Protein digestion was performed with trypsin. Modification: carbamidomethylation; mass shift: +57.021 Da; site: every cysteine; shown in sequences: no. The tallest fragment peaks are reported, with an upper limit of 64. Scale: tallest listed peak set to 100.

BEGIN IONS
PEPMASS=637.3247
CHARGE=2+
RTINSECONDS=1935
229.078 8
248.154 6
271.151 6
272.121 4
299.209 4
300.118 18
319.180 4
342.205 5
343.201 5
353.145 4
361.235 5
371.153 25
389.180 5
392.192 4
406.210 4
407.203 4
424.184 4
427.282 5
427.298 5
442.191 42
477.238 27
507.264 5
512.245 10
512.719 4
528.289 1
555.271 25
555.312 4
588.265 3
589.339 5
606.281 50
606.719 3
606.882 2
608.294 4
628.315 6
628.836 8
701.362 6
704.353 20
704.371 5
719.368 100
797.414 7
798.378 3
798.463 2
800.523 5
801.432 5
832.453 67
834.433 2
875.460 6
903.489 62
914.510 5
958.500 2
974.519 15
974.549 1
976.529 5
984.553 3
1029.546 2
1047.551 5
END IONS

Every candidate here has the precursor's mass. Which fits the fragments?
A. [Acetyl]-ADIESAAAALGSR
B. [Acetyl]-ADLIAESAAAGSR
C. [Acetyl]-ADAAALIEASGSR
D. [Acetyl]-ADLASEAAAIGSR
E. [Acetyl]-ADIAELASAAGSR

Select C ([Acetyl]-ADAAALIEASGSR).

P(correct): 99%
Assigned peaks: b2 (229.078); a3 (272.121); b3 (300.118); b4-H2O (353.145); b4 (371.153); y4-NH3 (389.180); y4 (406.210); b5-H2O (424.184); b5 (442.191); y5 (477.238); b6 (555.271); y6-H2O (588.265); y6 (606.281); precursor-H2O²⁺ (628.315); y7-H2O (701.362); y7 (719.368); b8 (797.414); y8 (832.453); y9 (903.489); y10 (974.519)